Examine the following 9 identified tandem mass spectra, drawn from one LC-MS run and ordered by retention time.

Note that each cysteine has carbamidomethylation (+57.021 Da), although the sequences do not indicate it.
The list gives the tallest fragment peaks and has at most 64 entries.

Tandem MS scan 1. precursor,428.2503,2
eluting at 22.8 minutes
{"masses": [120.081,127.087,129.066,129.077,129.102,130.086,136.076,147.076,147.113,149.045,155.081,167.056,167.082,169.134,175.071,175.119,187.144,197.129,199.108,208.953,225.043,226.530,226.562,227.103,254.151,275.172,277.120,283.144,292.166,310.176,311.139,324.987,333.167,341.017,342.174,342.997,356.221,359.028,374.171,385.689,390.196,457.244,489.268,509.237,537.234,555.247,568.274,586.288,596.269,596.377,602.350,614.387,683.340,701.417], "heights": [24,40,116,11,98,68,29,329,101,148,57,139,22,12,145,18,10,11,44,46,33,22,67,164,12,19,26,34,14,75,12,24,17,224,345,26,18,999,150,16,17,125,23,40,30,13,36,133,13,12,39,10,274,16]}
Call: GPVLVDGAK [high]
Fragment ions: 127.087 [a2], 129.102 [y1-H2O], 130.086 [y1-NH3], 147.113 [y1], 155.081 [b2], 254.151 [b3], 275.172 [y3], 390.196 [y4], 489.268 [y5], 602.350 [y6], 701.417 [y7]

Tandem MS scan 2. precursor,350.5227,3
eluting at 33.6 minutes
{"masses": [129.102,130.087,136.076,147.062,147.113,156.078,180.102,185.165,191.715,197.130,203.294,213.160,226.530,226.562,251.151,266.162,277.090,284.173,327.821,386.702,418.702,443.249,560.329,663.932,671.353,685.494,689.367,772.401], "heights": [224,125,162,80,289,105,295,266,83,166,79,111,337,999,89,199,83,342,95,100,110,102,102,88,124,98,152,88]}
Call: VLM(ox)EYIHK as its M+1 isotope [very high]
Fragment ions: 129.102 [y1-H2O], 130.087 [y1-NH3], 136.076 [Imm-Y], 147.113 [y1], 185.165 [a2], 213.160 [b2], 266.162 [y2-H2O], 284.173 [y2], 386.702 [y6-CH4SO++], 418.702 [y6++], 560.329 [y4], 671.353 [y5-H2O], 689.367 [y5], 772.401 [y6-CH4SO]

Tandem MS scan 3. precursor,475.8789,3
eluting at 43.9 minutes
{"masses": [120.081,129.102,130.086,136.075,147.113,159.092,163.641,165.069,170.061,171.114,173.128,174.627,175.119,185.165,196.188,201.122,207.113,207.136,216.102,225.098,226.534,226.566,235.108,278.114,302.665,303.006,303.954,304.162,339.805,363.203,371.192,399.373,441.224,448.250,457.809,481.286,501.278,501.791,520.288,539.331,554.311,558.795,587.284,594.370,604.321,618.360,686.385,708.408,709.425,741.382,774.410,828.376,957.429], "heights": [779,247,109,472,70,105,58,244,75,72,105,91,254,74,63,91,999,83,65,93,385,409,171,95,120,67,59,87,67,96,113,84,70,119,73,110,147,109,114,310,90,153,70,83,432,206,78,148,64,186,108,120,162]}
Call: SFSFENCLHRE [high]
Fragment ions: 120.081 [Imm-F], 207.113 [a2], 235.108 [b2], 304.162 [y2], 441.224 [y3], 554.311 [y4], 828.376 [y6], 957.429 [y7]

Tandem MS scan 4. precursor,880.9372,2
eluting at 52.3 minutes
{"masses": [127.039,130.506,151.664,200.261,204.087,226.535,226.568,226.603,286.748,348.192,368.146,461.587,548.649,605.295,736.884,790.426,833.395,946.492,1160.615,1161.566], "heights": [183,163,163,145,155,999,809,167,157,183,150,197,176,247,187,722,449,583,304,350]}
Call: GSSGPSGATIIDIEQNSK [high]
Fragment ions: 348.192 [y3], 605.295 [y5], 736.884 [y14++], 833.395 [y7], 946.492 [y8], 1160.615 [y10]

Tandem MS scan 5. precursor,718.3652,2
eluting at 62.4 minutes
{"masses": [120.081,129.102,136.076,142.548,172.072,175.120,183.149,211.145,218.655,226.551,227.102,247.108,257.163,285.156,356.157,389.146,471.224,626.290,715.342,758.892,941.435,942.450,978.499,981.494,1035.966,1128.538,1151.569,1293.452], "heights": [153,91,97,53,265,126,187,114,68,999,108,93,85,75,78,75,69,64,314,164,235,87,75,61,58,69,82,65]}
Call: GNLPLPEPYVHEA [very high]
Fragment ions: 136.076 [Imm-Y], 172.072 [b2], 257.163 [a3], 285.156 [b3], 356.157 [y3], 471.224 [y8++], 626.290 [internal-PYVHE], 715.342 [y6], 941.435 [y8], 1151.569 [y10]

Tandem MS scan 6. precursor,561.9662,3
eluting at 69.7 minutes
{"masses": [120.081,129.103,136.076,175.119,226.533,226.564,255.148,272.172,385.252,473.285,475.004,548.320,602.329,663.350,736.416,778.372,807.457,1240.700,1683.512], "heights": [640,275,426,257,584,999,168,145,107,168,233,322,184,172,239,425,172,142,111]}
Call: PVHVVFGAVDDYIPR [very high]
Fragment ions: 120.081 [Imm-F], 136.076 [Imm-Y], 175.119 [y1], 255.148 [y2-NH3], 272.172 [y2], 385.252 [y3], 548.320 [y4], 663.350 [y5], 736.416 [b7], 778.372 [y6], 807.457 [b8]

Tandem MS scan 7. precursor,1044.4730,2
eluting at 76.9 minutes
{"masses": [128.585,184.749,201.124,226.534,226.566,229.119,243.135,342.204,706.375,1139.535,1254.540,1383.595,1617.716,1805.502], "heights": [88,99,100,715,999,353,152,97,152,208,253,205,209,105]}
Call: VEIESFEN(deam)GNDFSETLTR [high]
Fragment ions: 201.124 [a2], 229.119 [b2], 243.135 [internal-EI], 342.204 [b3], 706.375 [y6], 1139.535 [y10], 1383.595 [y12], 1617.716 [y14]

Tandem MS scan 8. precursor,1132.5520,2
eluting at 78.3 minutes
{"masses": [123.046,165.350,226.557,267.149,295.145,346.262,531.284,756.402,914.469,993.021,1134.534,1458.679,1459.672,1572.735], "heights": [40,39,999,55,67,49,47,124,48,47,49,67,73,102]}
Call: FFVNAINGSDDGLGTPQGALRD [high]
Fragment ions: 267.149 [a2], 295.145 [b2], 531.284 [y5], 756.402 [y7], 914.469 [y9], 1458.679 [y15], 1459.672 [y15 13C], 1572.735 [y16]

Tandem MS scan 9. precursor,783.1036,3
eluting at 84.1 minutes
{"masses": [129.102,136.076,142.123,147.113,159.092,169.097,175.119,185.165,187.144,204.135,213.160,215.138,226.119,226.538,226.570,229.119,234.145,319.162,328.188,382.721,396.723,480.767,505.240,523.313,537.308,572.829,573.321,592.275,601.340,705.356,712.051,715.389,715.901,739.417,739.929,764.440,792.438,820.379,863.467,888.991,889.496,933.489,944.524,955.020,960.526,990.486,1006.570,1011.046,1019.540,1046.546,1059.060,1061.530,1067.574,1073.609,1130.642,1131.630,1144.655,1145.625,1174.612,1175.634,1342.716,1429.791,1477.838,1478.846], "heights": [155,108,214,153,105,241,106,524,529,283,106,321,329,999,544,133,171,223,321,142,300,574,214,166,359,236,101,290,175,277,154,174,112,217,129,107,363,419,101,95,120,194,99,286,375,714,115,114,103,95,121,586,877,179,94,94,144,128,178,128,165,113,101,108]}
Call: VIDLEGEIPLHSVQVDGLVVSK as its M+1 isotope [high]
Fragment ions: 129.102 [y1-H2O], 147.113 [y1], 185.165 [a2], 213.160 [b2], 234.145 [y2], 328.188 [b3], 712.051 [y20+++], 739.417 [y14++], 888.991 [y17++], 889.496 [y17++ 13C], 1059.060 [y20-NH3++], 1067.574 [y20++], 1130.642 [y11], 1477.838 [y14], 1478.846 [y14 13C]

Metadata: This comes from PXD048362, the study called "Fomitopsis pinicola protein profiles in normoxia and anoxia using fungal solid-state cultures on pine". The sample is from Fomitopsis pinicola. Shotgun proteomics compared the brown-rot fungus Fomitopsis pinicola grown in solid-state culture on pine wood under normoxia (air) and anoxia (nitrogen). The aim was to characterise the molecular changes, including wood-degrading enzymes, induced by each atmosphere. The digesting enzyme was trypsin. The instrument in this experiment was Orbitrap Exploris 480.